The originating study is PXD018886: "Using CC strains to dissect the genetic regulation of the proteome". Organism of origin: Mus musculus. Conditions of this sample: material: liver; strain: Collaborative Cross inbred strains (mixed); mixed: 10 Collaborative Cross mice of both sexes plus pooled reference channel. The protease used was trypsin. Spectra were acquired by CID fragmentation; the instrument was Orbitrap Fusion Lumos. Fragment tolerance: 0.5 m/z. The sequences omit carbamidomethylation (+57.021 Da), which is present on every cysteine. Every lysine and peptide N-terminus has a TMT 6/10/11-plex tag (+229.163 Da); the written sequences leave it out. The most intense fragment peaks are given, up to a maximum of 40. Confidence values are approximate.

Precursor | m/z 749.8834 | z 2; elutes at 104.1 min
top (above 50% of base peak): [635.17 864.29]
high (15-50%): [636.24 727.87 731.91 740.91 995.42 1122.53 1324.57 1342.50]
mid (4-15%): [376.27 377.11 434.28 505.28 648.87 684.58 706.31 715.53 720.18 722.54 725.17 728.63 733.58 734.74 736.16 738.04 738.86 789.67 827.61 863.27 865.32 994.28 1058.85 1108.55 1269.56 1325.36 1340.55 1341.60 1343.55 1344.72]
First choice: FGAMLDMLTDR
Posterior probability: 0.99
Not ruled out: none close
Formula: C62[13C]4H108N15[15N]O19S2 | Calculated mass: 1497.7523 Da | Precursor mass error: -0.0 ppm | Explained intensity: 57% | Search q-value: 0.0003 | Protein match: CDP-diacylglycerol--inositol 3-phosphatidyltransferase (Cdipt, Q8VDP6) | Position in protein: 63-73 | Species: Mus musculus | Residues the ladder does not order: L5-D6, T9-D10
Annotation:
- 864.29: b6
- 635.17: y5
- 740.91: parent-18^2
- 1324.57: b10
- 995.42: b7
- 1122.53: y10
- 1108.55: b8
- 505.28: b3
- 994.28: y8
- 377.11: b1
- 865.32: b6+i
- 863.27: y7
- 434.28: b2